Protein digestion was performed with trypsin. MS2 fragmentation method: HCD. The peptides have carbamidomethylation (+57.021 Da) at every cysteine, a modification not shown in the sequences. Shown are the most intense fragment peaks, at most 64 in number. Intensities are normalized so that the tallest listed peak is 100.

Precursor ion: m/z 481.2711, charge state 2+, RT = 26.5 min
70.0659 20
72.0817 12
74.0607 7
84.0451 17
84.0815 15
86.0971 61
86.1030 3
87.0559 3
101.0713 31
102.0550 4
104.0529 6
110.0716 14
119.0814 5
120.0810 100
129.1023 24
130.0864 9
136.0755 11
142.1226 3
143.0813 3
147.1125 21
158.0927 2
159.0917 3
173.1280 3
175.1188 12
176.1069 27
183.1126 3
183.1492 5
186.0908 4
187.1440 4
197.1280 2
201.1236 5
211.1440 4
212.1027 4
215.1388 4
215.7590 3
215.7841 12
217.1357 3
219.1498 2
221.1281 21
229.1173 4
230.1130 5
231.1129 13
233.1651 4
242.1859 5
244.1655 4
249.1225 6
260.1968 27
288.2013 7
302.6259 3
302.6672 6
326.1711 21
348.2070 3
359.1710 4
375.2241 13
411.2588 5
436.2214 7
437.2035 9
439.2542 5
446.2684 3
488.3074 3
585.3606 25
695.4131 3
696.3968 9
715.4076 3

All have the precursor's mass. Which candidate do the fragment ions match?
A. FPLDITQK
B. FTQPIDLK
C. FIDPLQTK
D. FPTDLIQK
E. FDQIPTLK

FTQPIDLK (B). Looking at matched b and y ions, we get 2 for A, 6 for B, 1 for C, 1 for D and 2 for E.

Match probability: 0.99
Ion assignments:
147.1125 y1 +K
260.1968 y2 +L
375.2241 y3 +D
488.3074 y4 +I
585.3606 y5 +P
249.1225 b2 +FT
129.1023 y1-18
130.0864 y1-17
242.1859 y2-18
695.4131 y6-18
696.3968 y6-17
348.2070 y6-18^2+
231.1129 b2-18
359.1710 b3-18
221.1281 a2
183.1492 int PI-28
201.1236 int ID-28
211.1440 int PI
212.1027 int TQ-18
229.1173 int ID
230.1130 int TQ
326.1711 int PID
439.2542 int PIDL
70.0659 Imm-P
74.0607 Imm-T
84.0451 Imm-Q-17
84.0815 Imm-K-17
86.0971 Imm-L/I
101.0713 Imm-Q
120.0810 Imm-F